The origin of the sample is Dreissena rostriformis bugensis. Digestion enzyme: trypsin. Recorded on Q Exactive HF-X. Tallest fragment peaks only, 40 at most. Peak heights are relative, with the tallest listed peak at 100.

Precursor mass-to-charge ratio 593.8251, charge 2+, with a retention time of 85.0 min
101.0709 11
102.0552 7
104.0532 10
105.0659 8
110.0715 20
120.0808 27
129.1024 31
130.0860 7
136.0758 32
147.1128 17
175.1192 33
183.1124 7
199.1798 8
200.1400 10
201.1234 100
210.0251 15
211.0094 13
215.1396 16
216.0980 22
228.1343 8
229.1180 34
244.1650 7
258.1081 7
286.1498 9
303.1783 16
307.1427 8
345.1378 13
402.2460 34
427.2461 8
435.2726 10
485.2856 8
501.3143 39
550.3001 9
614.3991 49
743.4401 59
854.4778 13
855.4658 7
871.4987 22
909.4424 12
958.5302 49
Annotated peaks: 175.1192 = y1, 303.1783 = y2, 402.2460 = y3, 501.3143 = y4, 614.3991 = y5, 743.4401 = y6, 871.4987 = y7, 958.5302 = y8, 229.1180 = b2, 286.1498 = y2-NH3, 854.4778 = y7-NH3, 427.2461 = y7-H2O²⁺, 201.1234 = a2, 200.1400 = VQ-CO internal, 216.0980 = SQ internal, 228.1343 = VQ internal, 258.1081 = QE internal, 345.1378 = SQE internal, 101.0709 = imm Q, 102.0552 = imm E
Proposed sequence: DLSQELVVQR
Posterior probability: 0.99
PTMs: none
Calculated mass: 1185.6354 Da
Mass error: +0.2 ppm
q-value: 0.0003
Stretches of unproven order: D1-L2